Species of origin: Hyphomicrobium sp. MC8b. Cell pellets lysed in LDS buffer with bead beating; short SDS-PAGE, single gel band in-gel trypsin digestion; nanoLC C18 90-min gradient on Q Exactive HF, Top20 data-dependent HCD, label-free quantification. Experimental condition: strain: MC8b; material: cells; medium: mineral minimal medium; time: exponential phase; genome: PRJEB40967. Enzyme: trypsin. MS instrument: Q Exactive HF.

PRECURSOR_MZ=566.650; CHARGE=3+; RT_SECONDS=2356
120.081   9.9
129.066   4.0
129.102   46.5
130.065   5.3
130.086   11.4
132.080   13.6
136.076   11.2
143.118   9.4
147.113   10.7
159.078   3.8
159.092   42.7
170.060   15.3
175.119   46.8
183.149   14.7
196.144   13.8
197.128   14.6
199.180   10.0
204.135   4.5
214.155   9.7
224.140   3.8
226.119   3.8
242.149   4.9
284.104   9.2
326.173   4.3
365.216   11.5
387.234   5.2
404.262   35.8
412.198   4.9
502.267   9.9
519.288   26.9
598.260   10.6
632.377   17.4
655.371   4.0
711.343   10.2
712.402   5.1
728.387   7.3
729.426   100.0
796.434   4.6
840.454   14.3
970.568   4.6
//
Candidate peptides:
  WNKEGLLQPIDTKR: 0.90
Mods: none | Theoretical neutral mass: 1696.9261 Da | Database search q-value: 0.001 | From protein: Spermidine/putrescine transport system substrate-binding protein (SAMN04488557_2335, A0A1I7NIJ7) | Residues: 92-105 | Observed mass: 1696.928 Da
What each peak is: 175.12 (y_1); 404.26 (y_3); 519.29 (y_4); 632.38 (y_5); 729.43 (y_6); 365.22 (y_6^2+); 970.57 (y_8); 387.23 (y_3-NH3); 502.27 (y_4-NH3); 712.40 (y_6-NH3); 840.45 (y_7-NH3); 284.10 (b_2-NH3); 412.20 (b_3-NH3); 598.26 (b_5-NH3); 711.34 (b_6-NH3); 214.16 (int. LQ-CO); 226.12 (int. QP); 242.15 (int. LQ); 326.17 (int. PID); 159.09 (imm W)